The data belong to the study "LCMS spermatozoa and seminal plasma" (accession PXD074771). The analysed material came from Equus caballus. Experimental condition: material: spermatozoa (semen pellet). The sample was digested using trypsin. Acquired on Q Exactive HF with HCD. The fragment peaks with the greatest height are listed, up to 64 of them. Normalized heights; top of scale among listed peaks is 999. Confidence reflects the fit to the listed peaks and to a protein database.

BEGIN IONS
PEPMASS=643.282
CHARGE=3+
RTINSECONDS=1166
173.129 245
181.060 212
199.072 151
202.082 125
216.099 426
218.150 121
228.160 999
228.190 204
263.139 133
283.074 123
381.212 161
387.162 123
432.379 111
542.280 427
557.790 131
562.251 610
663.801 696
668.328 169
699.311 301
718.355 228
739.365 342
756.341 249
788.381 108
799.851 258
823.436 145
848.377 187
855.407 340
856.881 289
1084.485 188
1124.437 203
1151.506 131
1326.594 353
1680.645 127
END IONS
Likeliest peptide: SQNSNAPDC(cam)VHRPPEGY
Confidence: 99%
Modified residues: carbamidomethylation on C9 | Explained intensity: 48% | Termini: one end was not made by the enzyme | Order taken from the database: S1-Q2, N5-A6, D8-V10, P13-Y17
Fragment assignments:
199.072: b_2-17
202.082: int NS
216.099: b_2
387.162: int NSNA
562.251: y_5
663.801: y_11^2+
699.311: b_7
718.355: y_6
756.341: y_13^2+
799.851: y_14^2+
855.407: y_7
856.881: y_15^2+
1326.594: y_11